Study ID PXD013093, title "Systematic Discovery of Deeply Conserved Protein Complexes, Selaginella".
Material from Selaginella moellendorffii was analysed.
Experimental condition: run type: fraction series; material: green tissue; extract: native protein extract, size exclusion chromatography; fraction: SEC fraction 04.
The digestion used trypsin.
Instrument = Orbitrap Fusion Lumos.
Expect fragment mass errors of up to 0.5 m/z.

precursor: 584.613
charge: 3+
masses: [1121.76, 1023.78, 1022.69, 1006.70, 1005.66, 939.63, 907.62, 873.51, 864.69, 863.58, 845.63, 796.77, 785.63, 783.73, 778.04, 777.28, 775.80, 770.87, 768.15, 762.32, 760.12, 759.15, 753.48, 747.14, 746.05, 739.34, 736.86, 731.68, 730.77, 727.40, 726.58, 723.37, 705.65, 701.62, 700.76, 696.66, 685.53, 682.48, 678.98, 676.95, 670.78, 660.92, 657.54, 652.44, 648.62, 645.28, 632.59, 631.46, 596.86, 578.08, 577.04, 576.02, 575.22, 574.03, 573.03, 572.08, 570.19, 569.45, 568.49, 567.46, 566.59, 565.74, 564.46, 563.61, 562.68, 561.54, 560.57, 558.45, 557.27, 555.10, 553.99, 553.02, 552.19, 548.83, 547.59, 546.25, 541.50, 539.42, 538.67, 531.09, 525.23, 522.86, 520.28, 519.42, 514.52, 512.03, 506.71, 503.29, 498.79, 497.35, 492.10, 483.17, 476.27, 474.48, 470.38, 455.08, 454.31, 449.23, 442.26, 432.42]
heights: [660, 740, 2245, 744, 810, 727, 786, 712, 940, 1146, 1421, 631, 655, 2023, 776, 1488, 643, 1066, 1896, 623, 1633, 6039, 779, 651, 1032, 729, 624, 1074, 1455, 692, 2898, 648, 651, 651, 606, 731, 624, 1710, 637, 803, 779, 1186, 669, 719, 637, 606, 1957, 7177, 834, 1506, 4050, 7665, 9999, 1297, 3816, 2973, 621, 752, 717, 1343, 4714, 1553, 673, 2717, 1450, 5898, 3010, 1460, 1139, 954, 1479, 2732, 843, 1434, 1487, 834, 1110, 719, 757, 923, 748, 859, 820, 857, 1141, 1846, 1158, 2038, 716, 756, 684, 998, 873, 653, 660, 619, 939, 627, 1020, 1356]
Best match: WNYKDEADVAQVDAK (0.99)
Modified residues: none
Chemical formula: C77H114N20O27
Calculated mass: 1750.8162 Da
Intensity explained: 29%
Cleavages seen: 8 of 14
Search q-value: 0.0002
Neutral mass: 1750.817 Da
Identified fragments: 432.42 [y(4)+], 560.57 [y(5)+], 631.46 [y(6)+], 730.77 [y(7)+], 845.63 [y(8)+], 726.58 [y(13)++], 783.73 [y(14)++], 907.62 [b(7)+], 454.31 [b(7)++], 1022.69 [b(8)+], 512.03 [b(8)++], 1121.76 [b(9)+], 561.54 [b(9)++], 660.92 [b(11)++], 768.15 [b(13)++], 759.15 [b(13)-H2O++], 632.59 [y(6)+ 13C], 1023.78 [b(8)+ 13C]